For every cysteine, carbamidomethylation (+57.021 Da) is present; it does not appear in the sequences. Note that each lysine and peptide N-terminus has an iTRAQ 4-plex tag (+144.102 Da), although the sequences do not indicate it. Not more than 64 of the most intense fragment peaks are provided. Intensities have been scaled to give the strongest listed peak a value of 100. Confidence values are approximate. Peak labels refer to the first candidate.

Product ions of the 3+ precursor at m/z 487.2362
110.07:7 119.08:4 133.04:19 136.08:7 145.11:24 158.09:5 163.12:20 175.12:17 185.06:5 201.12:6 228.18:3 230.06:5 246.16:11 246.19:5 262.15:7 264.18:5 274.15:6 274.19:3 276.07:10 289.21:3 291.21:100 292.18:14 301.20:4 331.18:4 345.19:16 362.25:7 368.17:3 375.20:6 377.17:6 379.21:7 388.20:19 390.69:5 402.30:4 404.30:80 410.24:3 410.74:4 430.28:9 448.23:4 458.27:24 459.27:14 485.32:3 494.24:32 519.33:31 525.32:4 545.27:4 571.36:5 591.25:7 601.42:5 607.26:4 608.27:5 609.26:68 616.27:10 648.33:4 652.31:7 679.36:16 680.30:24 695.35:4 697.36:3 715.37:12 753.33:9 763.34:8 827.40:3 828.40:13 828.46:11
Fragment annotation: 291.21 = y1+, 404.30 = y2+, 519.33 = y3+, 679.36 = y4+, 292.18 = b1+, 379.21 = b2+, 494.24 = b3+, 609.26 = b4+, 680.30 = b5+, 274.19 = y1-NH3+, 331.18 = y4-H2O++, 591.25 = b4-H2O+, 763.34 = b6-H2O+, 264.18 = a1+, 652.31 = a5+, 276.07 = internal-CD, 133.04 = Imm-C(cam), 145.11 = whole tag
Peptide candidates: {"FSN[Deamidated]DATCDIK": 0.99}
PTMs: deamidation on N3; Formula: C56[13C]6H98N14[15N]2O22S; Calculated monoisotopic mass: 1458.6904 Da; Precursor mass error: -2.5 ppm; Matched intensity: 58%; Cleavages seen: 9 of 9; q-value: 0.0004; Observed mass: 1458.687 Da

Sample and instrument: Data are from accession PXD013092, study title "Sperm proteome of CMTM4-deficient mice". Biological source: Mus musculus. Sample conditions: material: sperm; itraq mix: Cmtm4 knockout and wild type. Digested with trypsin. Acquisition instrument: Q Exactive.